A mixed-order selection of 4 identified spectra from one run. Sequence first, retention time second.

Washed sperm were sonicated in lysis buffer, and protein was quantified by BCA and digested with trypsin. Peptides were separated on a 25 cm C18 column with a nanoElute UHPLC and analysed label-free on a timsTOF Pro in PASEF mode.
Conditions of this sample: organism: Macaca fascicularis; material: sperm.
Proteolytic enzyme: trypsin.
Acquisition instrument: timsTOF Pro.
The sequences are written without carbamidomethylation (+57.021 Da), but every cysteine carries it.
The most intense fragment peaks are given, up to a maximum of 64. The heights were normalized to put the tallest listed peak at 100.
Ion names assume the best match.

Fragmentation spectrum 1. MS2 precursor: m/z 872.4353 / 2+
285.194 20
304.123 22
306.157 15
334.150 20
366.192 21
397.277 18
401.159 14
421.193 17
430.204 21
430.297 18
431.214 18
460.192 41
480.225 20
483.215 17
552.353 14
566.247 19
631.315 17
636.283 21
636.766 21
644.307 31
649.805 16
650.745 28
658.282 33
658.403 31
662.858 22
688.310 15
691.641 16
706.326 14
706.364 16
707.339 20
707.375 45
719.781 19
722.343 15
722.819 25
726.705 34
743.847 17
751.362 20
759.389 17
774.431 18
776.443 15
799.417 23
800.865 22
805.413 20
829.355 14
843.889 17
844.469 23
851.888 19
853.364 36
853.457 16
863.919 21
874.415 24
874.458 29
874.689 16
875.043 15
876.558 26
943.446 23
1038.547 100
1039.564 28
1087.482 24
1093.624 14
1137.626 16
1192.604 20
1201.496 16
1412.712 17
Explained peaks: y4 at 430.297, y6 +DI at 658.403, y8 +AN(deam) at 844.469, y10 +GH at 1038.547, y11 +V at 1137.626, b2 +FW at 334.150, b5 +SWV at 706.326, b10 at 1201.496, b5-18 at 688.310, a2 at 306.157, precursor-17(2+) at 863.919, internal IGLL at 397.277, internal N(deam)DIG at 401.159, internal SWVG at 430.204, internal WSW at 460.192
Top candidate: FWSWVGHAN(deam)DIGLLK 0.98
Elution time: 63.4 minutes

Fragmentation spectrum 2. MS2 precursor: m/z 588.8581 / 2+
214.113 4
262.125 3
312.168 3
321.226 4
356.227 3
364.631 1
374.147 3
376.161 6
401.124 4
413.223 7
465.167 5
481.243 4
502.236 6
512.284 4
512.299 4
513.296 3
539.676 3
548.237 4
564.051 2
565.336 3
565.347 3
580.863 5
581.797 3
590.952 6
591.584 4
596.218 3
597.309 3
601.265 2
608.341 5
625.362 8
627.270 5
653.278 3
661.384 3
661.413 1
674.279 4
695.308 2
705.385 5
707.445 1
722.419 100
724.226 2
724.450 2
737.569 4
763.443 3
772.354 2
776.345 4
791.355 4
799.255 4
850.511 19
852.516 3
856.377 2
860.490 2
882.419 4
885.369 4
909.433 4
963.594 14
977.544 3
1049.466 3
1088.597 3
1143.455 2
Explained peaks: y3 +THR at 413.223, y4 +V at 512.284, y5 +L at 625.362, y6 +P at 722.419, y7 +K at 850.511, y8 +I at 963.594, b2 +VN at 214.113, y5-17 at 608.341
Top candidate: VNIKPLVTHR 0.99
Elution time: 9.5 minutes

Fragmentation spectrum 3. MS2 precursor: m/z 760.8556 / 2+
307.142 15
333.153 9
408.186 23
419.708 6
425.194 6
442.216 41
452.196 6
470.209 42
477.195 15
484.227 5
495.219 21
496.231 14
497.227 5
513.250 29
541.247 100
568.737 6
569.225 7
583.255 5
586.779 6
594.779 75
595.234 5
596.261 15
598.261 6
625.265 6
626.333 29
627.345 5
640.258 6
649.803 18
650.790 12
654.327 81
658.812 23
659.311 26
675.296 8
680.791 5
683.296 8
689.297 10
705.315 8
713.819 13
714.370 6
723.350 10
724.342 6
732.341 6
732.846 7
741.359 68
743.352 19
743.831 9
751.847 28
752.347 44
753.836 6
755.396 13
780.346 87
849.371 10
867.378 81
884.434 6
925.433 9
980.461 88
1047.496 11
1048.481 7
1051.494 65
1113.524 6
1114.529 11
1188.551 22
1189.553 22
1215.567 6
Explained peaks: y2 +CK at 307.142, y3 +T at 408.186, y4 +S at 495.219, y5 +T at 596.261, y6 +S at 683.296, y7 +P at 780.346, y8 +S at 867.378, y9 +L at 980.461, y10 +A at 1051.494, y11 +H at 1188.551, y11(2+) at 594.779, y12(2+) +Q at 658.812, y13(2+) +F at 732.341, b3 +GFQ at 333.153, b4 +H at 470.209, b5 +A at 541.247, b6 +L at 654.327, b7 +S at 741.359, b8(2+) +P at 419.708, b9 +S at 925.433, b11 +TS at 1113.524, y8-18 at 849.371, y8-18(2+) at 425.194, y12-18(2+) at 649.803, b4-18 at 452.196, b7-18 at 723.350, b7-17 at 724.342, a4 at 442.216, a5 at 513.250, a6 at 626.333, precursor-18(2+) at 751.847, precursor-17(2+) at 752.347, internal FQHA at 484.227, y12(2+) 13C at 659.311, y13(2+) 13C at 732.846, y11 13C at 1189.553
Top candidate: GFQHALSPSTSTCK 0.99
Elution time: 28.9 minutes

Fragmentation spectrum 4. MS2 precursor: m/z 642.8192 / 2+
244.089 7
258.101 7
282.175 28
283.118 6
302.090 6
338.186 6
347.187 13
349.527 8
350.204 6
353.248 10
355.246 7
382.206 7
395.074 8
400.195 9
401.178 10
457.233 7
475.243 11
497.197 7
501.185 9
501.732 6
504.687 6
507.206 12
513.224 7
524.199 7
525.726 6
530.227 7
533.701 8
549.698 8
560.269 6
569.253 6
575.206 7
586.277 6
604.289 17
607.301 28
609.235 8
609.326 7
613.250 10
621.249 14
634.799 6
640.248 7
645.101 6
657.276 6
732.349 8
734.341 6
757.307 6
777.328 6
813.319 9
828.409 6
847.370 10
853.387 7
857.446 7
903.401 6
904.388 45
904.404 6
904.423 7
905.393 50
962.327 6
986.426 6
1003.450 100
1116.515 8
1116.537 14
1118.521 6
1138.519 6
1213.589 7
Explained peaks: y3 +AEK at 347.187, y4 +Q at 475.243, y5 +E at 604.289, y6 +Q at 732.349, y7 +D at 847.370, y8 +G at 904.404, y9 +V at 1003.450, y10 +I at 1116.537, y11 +P at 1213.589, y11(2+) at 607.301, b3 +API at 282.175, b11 at 1138.519, y4-18 at 457.233, y5-18 at 586.277, y9-17 at 986.426, internal DQEQ at 501.185
Top candidate: APIVGDQEQAEK 0.99
Elution time: 9.5 minutes